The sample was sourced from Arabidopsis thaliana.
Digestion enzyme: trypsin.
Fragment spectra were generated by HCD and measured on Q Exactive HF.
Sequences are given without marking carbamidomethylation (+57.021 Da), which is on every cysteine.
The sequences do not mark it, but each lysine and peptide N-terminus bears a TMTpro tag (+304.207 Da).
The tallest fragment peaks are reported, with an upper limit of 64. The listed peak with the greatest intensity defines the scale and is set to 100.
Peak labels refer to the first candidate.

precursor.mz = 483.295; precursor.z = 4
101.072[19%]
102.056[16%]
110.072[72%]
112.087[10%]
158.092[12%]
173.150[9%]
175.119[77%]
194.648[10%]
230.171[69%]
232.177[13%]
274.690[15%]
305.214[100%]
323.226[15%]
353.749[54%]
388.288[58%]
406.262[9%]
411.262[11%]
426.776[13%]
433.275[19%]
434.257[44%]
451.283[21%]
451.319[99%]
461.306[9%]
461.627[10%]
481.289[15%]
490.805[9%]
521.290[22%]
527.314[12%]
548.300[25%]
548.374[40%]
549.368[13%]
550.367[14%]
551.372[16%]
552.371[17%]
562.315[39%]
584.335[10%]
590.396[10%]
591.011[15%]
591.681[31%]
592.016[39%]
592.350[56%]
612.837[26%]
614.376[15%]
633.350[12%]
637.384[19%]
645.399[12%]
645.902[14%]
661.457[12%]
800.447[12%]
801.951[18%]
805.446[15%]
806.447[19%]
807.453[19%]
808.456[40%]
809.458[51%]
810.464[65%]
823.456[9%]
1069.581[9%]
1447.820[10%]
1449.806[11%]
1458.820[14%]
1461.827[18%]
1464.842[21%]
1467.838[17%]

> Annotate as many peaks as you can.
101.072 = immonium Q | 102.056 = immonium E | 112.087 = immonium R-NH3 | 158.092 = y1-NH3 | 175.119 = y1 | 305.214 = intact tag | 353.749 = y3++ | 411.262 = y4++ | 433.275 = b1 | 461.627 = y6+++ | 490.805 = b3++ | 548.300 = b2 | 590.396 = y2-NH3 | 612.837 = b5++

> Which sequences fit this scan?
QDKEDVKR
Est. probability: 0.99

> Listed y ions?
y1, y3, y4 and y6.

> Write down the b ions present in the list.
b1, b2, b3 and b5.